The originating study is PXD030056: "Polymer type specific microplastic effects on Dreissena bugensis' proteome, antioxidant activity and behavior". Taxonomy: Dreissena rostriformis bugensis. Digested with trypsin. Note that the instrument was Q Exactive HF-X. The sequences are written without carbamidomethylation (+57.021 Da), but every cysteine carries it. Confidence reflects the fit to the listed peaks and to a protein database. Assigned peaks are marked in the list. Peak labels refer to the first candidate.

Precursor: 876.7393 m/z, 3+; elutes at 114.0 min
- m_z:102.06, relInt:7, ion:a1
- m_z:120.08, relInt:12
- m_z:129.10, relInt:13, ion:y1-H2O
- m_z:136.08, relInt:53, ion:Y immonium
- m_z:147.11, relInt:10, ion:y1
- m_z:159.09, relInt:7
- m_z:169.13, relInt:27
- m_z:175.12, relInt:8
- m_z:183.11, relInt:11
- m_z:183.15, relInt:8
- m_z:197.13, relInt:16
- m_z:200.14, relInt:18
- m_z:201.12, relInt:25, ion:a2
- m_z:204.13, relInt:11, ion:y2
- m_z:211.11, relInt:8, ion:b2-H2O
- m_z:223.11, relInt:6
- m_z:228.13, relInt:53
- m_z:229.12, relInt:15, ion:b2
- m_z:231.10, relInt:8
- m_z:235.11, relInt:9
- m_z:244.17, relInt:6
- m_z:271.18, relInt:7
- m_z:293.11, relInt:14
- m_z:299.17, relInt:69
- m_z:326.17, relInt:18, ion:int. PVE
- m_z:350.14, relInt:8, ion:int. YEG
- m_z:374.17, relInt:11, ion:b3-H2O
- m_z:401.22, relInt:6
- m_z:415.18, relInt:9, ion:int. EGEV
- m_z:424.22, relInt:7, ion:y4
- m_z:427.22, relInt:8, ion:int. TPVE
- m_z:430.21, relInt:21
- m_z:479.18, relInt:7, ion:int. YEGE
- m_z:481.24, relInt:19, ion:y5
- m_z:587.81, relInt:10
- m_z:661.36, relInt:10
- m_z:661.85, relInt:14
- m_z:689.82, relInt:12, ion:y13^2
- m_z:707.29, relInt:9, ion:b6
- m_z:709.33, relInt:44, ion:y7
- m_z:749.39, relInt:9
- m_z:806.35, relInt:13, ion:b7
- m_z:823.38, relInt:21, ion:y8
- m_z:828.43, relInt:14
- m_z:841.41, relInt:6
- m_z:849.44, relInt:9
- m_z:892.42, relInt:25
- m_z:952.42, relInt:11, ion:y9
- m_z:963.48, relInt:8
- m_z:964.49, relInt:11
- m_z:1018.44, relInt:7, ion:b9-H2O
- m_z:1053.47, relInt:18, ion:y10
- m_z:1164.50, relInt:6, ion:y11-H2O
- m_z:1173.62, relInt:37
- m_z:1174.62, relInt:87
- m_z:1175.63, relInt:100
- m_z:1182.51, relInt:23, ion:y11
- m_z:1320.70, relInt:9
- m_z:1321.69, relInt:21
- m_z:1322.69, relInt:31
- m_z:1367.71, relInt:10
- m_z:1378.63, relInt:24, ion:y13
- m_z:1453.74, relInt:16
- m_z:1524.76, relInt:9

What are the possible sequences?
EVYEGEVTELTPVETENPMGGYGK
Est. probability: 0.99

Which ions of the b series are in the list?
b2, b6 and b7.

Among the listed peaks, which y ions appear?
y1, y2, y4, y5, y7, y8, y9, y10, y11 and y13.

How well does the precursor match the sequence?
Against the calculated m/z of 876.7389, the error is +0.5 ppm.